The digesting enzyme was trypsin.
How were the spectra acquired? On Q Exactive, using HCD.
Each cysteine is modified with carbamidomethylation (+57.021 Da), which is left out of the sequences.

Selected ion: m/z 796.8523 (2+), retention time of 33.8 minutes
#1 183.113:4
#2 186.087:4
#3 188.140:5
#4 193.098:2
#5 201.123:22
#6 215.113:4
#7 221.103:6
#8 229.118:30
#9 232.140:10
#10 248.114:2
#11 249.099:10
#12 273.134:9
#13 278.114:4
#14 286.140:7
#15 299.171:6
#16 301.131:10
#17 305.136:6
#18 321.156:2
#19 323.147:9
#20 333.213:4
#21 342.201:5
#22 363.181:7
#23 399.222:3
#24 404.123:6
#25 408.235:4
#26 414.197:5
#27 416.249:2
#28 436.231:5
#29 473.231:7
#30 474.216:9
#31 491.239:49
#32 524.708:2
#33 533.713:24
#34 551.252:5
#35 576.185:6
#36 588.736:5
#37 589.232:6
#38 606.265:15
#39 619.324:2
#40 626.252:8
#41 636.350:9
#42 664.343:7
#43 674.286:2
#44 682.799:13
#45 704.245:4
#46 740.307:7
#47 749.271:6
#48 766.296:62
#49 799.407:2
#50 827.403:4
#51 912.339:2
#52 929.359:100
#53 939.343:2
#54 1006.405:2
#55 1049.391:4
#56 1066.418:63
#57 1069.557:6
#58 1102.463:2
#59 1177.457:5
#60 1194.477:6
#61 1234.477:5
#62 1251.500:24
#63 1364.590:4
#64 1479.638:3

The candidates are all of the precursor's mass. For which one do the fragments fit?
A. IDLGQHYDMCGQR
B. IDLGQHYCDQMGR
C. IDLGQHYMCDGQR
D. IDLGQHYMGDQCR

Option B. Series b and y, matched ions: 16 for A, 20 for B, 16 for C and 16 for D.

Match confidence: 0.99
Peak labels:
* 186.087 = int. GQ
* 201.123 = a2
* 215.113 = y2-NH3
* 229.118 = b2
* 232.140 = y2
* 273.134 = int. HY-CO
* 286.140 = int. DLG
* 299.171 = int. LGQ
* 301.131 = int. HY
* 323.147 = int. GQH
* 342.201 = b3
* 363.181 = y3
* 399.222 = b4
* 404.123 = int. CDQ
* 414.197 = int. DLGQ
* 436.231 = int. LGQH
* 473.231 = y4-H2O
* 474.216 = y4-NH3
* 491.239 = y4
* 524.708 = y8-H2O++
* 533.713 = y8++
* 576.185 = int. HYCD
* 588.736 = y9-H2O++
* 589.232 = y9-H2O++ isotope
* 606.265 = y5
* 626.252 = y10++
* 636.350 = a6
* 664.343 = b6
* 674.286 = y11-NH3++
* 682.799 = y11++
* 740.307 = y12++
* 749.271 = y6-NH3
* 766.296 = y6
* 799.407 = a7
* 827.403 = b7
* 912.339 = y7-NH3
* 929.359 = y7
* 1049.391 = y8-NH3
* 1066.418 = y8
* 1102.463 = b9
* 1177.457 = y9-NH3
* 1194.477 = y9
* 1234.477 = y10-NH3
* 1251.500 = y10
* 1364.590 = y11